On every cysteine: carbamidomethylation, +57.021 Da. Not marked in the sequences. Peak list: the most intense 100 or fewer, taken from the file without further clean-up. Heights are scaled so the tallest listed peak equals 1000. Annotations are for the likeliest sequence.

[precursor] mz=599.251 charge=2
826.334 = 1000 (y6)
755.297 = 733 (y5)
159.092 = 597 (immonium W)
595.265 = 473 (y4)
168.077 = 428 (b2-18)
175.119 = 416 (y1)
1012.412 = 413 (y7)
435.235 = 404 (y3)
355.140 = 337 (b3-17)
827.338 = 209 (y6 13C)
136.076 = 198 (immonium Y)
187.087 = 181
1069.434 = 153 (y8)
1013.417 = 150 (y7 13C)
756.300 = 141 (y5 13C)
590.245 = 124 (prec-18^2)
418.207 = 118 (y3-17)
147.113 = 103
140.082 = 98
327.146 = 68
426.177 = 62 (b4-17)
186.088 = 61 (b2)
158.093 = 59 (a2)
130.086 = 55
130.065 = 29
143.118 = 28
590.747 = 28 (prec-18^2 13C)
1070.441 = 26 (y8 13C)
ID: QGWACCPYR
Confidence: 99%
Close rivals: none
Formula: C51H72N16O14S2
Calculated mass: 1196.4855 Da
Explained intensity: 92%
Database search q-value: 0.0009

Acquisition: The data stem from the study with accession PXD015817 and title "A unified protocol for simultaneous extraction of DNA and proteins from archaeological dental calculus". The sample originates from Homo sapiens. Enzyme used for proteolysis: trypsin. Mass spectrometer used: Q Exactive.